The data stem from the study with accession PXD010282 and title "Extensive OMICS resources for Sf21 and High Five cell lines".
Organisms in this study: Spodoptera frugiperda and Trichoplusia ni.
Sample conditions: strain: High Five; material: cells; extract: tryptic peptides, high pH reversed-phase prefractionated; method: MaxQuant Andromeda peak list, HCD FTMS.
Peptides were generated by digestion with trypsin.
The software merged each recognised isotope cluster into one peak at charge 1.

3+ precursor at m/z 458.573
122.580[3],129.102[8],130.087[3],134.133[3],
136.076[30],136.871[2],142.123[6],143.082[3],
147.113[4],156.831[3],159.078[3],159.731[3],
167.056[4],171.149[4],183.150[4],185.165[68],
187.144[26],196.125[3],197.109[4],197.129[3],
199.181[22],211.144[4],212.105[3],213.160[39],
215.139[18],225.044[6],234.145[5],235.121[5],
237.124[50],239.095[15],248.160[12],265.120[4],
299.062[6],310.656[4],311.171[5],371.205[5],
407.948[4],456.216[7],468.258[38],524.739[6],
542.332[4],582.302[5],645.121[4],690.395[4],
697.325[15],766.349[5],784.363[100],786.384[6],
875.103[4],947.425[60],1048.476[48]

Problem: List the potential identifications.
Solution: {"VLITYSDNPHSK": "very high"}

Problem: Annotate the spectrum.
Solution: y1 (147.113) | y2 (234.145) | y3 (371.205) | y4 (468.258) | y5 (582.302) | y6 (697.325) | y7 (784.363) | y8 (947.425) | y9 (1048.476) | y9++ (524.739) | b2 (213.160) | y1-H2O (129.102) | y1-NH3 (130.087) | y7-H2O (766.349) | a2 (185.165) | int(IT-CO) (187.144) | int(IT-H2O) (197.129) | int(NP) (212.105) | int(IT) (215.139) | int(PH) (235.121) | int(TY-CO) (237.124) | int(TY) (265.120) | imm. Y (136.076)

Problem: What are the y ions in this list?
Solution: y1, y2, y3, y4, y5, y6, y7, y8 and y9.

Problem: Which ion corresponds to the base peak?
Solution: Ion y7 is the peak at m/z 784.363: the last 7 residues (SDNPHSK), charge 1+.

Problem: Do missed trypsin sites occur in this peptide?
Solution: No.

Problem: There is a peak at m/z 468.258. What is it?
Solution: m/z 468.258 = y4; the last 4 residues (PHSK), charge 1+.